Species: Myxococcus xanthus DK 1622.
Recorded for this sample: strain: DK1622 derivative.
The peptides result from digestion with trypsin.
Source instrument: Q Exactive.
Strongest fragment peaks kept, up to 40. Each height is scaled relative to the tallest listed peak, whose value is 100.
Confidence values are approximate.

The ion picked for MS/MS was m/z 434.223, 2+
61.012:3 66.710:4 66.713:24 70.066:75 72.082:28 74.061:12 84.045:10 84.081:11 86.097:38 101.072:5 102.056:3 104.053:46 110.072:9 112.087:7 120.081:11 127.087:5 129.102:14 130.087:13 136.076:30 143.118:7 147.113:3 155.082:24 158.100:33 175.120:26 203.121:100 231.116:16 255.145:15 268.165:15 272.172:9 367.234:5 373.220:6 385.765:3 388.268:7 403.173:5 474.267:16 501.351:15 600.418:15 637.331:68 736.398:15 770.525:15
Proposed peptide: MVYTTPR
Conf.: 0.99
Mods: none | Chemical formula: C38H62N10O11S | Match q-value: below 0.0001 | Observed mass: 866.431 Da | Order not fixed by the main ion series: none
Peak annotations:
y1: 175.120
y2: 272.172
y3: 373.220
y4: 474.267
y5: 637.331
y6: 736.398
b2: 231.116
y2-NH3: 255.145
a2: 203.121
Imm-P: 70.066
Imm-V: 72.082
Imm-T: 74.061
Imm-M: 104.053
Imm-R-NH3: 112.087
Imm-Y: 136.076